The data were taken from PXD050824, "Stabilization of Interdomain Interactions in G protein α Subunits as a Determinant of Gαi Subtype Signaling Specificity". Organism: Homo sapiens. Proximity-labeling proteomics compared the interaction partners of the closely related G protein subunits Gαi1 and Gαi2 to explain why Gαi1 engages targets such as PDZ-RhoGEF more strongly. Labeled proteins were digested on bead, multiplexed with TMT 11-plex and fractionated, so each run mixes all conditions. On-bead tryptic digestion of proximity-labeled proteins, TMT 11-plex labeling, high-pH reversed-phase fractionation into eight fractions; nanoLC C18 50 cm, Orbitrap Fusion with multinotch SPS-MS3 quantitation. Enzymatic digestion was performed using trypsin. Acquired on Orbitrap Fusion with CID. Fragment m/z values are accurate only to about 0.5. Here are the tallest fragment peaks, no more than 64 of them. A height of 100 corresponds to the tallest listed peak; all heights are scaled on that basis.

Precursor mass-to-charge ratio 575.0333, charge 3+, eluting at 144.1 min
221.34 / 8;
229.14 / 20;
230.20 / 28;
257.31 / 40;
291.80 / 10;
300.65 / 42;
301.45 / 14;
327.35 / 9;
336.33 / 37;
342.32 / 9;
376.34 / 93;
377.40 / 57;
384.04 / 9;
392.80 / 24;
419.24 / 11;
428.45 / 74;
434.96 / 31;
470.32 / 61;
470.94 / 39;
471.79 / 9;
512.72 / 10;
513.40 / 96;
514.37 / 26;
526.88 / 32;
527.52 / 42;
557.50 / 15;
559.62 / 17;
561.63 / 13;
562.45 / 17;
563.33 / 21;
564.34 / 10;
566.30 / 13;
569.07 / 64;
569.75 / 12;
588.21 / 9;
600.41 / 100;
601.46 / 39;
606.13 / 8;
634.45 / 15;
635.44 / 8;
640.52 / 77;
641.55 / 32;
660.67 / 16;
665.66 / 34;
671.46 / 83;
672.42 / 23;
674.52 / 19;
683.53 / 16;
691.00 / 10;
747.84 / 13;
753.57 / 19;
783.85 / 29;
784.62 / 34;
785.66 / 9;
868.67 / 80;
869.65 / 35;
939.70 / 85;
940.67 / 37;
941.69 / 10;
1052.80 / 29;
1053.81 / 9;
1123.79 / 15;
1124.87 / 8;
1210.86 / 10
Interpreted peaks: y1 +K[+229.1629] = 376.34, y2 +H = 513.40, y2++ = 257.31, y3 +S = 600.41, y4 +A = 671.46, y4++ = 336.33, y5 +L = 784.62, y5++ = 392.80, y10++ = 634.45, y11++ +L = 691.00, b4 = 640.52, b5 +L = 753.57, b6 +D = 868.67, b6++ = 434.96, b7 +A = 939.70, b7++ = 470.32, b8 +L = 1052.80, b8++ = 526.88, b9 +A = 1123.79, b9++ = 562.45, b10 +S = 1210.86, b10++ = 606.13, b11++ +H = 674.52, b11-H2O++ = 665.66, a2 or y6++ = 428.45, p-H2O+++ = 569.07, y2 M+1 = 514.37, y3 M+1 = 601.46, b4 M+1 = 641.55, y4 M+1 = 672.42, y5 M+1 = 785.66, b6 M+1 = 869.65, b7 M+1 = 940.67, b8 M+1 = 1053.81, b9 M+1 = 1124.87
Rank 1: [+229.1629]-LLALLDALASHK[+229.1629]
Confidence in the match: very high, 99%
PTMs: a TMT 6/10/11-plex tag on the N-terminus and a TMT 6/10/11-plex tag on K12
Monoisotopic mass: 1722.0809 Da
Explained intensity: 73%
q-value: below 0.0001
Protein: Protein virilizer homolog (VIRMA, Q69YN4)
Protein's organism: Homo sapiens
Observed mass: 1722.078 Da